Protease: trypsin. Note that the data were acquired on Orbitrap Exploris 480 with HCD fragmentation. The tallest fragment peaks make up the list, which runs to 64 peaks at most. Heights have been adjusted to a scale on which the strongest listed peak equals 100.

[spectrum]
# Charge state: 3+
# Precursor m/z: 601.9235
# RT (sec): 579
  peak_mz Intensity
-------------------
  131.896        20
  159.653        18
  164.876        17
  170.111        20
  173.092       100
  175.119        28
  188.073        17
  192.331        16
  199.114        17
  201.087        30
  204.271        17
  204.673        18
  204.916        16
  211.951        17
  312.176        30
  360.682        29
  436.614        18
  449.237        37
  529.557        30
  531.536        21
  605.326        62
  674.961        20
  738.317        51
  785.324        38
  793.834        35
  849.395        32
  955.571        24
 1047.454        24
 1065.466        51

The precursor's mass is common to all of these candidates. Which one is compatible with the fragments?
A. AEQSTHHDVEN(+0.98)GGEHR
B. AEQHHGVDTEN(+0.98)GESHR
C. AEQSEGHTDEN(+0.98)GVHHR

Candidate C, AEQSEGHTDEN(+0.98)GVHHR. The counts of b and y ions that match are 4 for A, 4 for B and 9 for C.

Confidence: very high
Fragment annotation: a2 (173.092), y5 (605.326), y13 2+ (738.317), y9 (1065.466), y3 (449.237), y14-NH3 2+ (793.834), y7 (849.395), b2 (201.087), y2 (312.176), y6 2+ (360.682), y1 (175.119), y9-H2O (1047.454)